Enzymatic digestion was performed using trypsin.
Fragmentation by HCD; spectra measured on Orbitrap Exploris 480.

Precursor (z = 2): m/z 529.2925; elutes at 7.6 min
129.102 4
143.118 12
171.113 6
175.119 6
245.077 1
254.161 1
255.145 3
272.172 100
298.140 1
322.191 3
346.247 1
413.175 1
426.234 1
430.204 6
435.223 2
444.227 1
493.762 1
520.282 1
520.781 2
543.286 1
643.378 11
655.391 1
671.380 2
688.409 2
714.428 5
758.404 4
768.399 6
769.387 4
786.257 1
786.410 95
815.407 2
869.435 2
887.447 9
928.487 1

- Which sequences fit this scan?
  SRADIKDPR - near certain

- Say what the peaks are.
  {"y1": 175.119, "y2-H2O": 254.161, "y2-NH3": 255.145, "y2": 272.172, "b4-NH3": 413.175, "b4": 430.204, "parent-H2O 2+": 520.282, "parent-NH3 2+": 520.781, "b5": 543.286, "b6": 671.380, "b7-H2O": 768.399, "b7-NH3": 769.387, "b7": 786.410}
Probably mixed in: AVEDPAEKAK [z=2] - b2 171.113, y3 346.247, y6 643.378, y7 758.404, y8 887.447